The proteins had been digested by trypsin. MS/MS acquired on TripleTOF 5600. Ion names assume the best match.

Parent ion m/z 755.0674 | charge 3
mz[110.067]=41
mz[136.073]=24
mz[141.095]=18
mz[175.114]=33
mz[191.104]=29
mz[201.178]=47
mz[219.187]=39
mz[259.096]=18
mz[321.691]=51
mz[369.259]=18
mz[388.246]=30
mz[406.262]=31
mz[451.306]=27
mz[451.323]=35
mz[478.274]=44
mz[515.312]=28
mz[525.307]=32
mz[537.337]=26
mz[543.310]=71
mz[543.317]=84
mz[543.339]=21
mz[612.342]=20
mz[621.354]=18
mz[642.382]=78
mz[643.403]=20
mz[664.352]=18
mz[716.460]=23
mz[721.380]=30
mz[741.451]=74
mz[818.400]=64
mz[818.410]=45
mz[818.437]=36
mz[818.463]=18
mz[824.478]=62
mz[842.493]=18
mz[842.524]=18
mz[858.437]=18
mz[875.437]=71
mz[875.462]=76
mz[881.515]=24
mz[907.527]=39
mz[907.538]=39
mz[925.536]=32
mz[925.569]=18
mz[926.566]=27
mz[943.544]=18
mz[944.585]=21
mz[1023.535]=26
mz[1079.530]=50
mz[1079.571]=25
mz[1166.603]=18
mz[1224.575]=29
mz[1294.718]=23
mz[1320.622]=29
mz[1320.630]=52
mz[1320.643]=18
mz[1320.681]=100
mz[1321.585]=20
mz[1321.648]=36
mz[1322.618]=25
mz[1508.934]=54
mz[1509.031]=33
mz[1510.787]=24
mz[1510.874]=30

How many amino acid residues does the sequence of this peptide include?
20 residues.

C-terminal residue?
Residue: arginine (R).

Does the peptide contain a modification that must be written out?
The answer is yes: an iTRAQ 8-plex tag on the N-terminus.

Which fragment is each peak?
478.274  y4
664.352  y6
818.410  y8
875.437  y9
1079.530  y11
1320.630  y14
406.262  b1
543.317  b2
642.382  b3
321.691  b3^2
741.451  b4
842.493  b5
943.544  b6
621.354  b10^2
525.307  b2-18
824.478  b5-18
925.536  b6-18
612.342  b10-18^2
515.312  a2

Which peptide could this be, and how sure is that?
- [iTRAQ8plex]-THVVTTPGSGFGPGGEGFVR | 99%

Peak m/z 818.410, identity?
m/z 818.410 is y8: the last 8 residues (PGGEGFVR), charge 1+.

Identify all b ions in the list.
b1, b2, b3, b4, b5, b6 and b10.